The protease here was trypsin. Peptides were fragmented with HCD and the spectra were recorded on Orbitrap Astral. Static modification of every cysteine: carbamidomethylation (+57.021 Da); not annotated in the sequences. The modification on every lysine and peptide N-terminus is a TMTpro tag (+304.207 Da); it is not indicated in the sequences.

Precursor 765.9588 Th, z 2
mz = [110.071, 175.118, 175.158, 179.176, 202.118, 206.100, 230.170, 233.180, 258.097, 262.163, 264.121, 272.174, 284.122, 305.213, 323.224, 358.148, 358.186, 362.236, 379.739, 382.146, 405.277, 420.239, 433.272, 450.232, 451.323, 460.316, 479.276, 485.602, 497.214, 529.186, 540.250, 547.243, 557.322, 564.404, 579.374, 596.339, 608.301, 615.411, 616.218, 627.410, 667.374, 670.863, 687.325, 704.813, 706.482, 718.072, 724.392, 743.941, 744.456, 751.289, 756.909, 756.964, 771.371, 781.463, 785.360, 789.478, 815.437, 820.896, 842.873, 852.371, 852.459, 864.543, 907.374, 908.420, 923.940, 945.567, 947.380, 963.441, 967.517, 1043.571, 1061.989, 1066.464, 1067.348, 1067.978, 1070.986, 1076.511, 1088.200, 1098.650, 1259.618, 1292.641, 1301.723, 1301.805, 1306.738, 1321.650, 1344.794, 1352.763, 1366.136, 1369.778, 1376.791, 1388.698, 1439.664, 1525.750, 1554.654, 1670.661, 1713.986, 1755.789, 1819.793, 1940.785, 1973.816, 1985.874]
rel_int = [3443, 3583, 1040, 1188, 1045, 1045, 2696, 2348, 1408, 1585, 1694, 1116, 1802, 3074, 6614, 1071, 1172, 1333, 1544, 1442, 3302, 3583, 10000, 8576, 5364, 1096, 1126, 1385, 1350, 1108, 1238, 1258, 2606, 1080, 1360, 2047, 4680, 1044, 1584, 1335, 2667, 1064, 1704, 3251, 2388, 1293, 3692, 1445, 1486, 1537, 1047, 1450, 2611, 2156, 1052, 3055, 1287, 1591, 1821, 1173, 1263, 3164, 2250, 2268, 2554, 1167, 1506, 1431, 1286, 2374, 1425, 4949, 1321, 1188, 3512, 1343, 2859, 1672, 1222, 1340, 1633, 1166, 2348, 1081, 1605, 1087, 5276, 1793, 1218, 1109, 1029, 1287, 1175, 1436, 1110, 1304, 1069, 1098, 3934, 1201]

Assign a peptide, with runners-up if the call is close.
QYAGTAALK
Assignment confidence: 0.99

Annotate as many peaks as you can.
intact tag at 305.213 | a_1 at 405.277 | b_1 at 433.272 | y_1 at 451.323 | y_2 at 564.404 | b_2 at 596.339 | b_3 at 667.374 | y_4 at 706.482 | b_4 at 724.392 | parent-H2O^2+ at 756.964 | y_6 at 864.543 | b_7 at 967.517 | y_8 at 1098.650

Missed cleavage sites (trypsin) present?
No missed cleavages.

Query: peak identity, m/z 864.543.
Identity of m/z 864.543: y_6 - the last 6 residues (GTAALK), charge 1+.

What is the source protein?
Phosphatidylinositide phosphatase SAC2 (INPP5F, Q9Y2H2), residues 515 to 523.